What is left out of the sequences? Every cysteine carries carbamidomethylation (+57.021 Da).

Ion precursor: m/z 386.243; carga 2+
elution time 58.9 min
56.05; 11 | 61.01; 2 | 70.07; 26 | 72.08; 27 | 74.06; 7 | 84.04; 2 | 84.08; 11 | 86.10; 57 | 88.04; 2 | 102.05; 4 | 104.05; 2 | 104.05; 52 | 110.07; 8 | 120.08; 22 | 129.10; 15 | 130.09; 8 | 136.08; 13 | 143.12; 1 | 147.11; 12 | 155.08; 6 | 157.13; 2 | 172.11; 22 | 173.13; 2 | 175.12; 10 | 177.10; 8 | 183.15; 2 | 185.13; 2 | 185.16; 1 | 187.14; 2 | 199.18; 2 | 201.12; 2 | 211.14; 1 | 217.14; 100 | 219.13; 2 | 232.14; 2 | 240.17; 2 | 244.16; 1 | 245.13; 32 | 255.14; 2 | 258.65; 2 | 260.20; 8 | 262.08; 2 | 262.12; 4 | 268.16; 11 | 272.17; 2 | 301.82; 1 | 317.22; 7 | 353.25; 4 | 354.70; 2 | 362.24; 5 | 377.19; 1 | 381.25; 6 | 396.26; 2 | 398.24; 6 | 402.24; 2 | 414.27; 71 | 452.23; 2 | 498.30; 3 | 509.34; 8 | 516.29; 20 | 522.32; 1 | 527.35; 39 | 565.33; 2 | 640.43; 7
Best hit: MIIPGLK
Reliability: 99%
Next best: none found
Molecular formula: C36H66N8O8S | Theoretical neutral mass: 770.4724 Da | Matched intensity: 67% | Bonds covered: 6 of 6 | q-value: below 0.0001 | Observed mass: 770.471 Da | Order not shown by the fragments: none
Fragment annotation:
- 147.11: y(1) +K
- 260.20: y(2) +L
- 317.22: y(3) +G
- 414.27: y(4) +P
- 527.35: y(5) +I
- 640.43: y(6) +I
- 245.13: b(2) +MI
- 129.10: y(1)-18
- 130.09: y(1)-17
- 396.26: y(4)-18
- 217.14: a(2)
- 155.08: internal PG
- 183.15: internal IP-28
- 211.14: internal IP
- 268.16: internal IPG
- 381.25: internal IIPG
- 70.07: imm. P
- 84.08: imm. K-17
- 86.10: imm. L/I
- 104.05: imm. M

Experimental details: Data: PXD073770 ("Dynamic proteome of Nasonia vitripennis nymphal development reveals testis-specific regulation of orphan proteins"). organism=Nasonia vitripennis. Digestion protease: trypsin. Instrument: Q Exactive HF.